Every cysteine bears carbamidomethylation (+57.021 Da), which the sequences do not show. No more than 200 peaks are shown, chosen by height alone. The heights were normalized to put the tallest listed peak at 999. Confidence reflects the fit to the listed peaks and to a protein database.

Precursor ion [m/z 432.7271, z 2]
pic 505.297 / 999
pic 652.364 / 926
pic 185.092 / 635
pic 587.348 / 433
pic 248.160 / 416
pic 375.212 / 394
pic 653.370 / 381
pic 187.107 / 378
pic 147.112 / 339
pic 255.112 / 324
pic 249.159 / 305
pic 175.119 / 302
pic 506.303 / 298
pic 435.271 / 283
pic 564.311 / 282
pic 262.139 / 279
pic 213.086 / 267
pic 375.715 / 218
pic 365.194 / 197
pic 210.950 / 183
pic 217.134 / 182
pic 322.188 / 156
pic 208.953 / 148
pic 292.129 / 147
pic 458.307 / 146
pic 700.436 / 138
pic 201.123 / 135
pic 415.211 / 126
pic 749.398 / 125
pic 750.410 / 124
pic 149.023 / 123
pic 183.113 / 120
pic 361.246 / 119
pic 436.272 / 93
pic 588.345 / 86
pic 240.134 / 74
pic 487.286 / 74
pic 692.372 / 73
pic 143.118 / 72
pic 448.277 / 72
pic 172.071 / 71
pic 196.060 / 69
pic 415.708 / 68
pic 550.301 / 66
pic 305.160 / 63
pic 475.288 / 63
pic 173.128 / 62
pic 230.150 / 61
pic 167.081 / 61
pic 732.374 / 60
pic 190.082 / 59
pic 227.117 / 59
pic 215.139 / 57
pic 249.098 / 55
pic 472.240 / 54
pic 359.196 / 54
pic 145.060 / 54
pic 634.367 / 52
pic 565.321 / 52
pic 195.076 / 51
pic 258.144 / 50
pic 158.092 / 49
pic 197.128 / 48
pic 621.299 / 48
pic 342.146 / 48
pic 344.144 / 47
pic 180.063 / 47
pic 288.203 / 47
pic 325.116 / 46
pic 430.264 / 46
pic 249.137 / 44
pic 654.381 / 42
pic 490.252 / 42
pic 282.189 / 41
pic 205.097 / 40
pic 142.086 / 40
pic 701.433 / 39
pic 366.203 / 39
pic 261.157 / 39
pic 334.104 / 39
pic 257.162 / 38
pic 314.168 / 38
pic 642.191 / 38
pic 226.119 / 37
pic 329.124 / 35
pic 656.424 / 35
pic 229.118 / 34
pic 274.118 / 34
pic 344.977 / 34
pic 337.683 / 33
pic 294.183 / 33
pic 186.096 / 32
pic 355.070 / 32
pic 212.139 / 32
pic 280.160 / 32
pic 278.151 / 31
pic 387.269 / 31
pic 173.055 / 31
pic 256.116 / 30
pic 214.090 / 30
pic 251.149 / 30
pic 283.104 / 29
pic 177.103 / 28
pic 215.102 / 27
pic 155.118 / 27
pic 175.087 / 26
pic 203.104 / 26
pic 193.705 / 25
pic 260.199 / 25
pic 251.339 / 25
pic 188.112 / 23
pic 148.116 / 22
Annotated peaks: [(147.112, "y1 +K"), (248.160, "y2 +T"), (361.246, "y3 +L"), (448.277, "y4 +S"), (505.297, "y5 +G"), (652.364, "y6 +F"), (375.212, "y7^2 +P"), (213.086, "b2 +DP"), (230.150, "y2-18"), (430.264, "y4-18"), (487.286, "y5-18"), (366.203, "y7-18^2"), (195.076, "b2-18"), (342.146, "b3-18"), (185.092, "a2"), (240.134, "int(GSL-18)"), (258.144, "int(GSL)"), (274.118, "int(FGS-18)"), (292.129, "int(FGS)"), (148.116, "y1+i"), (186.096, "a2+i"), (214.090, "b2+i"), (375.715, "y7^2+i"), (506.303, "y5+i"), (653.370, "y6+i")]
Peptide: DPFGSLTK - confident, 99%
Theoretical neutral mass: 863.4389 Da
Matched intensity: 44%
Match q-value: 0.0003
Order taken from the database: none

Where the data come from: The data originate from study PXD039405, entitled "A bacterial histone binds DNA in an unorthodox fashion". The protease here was trypsin. Peptide fragmentation: HCD.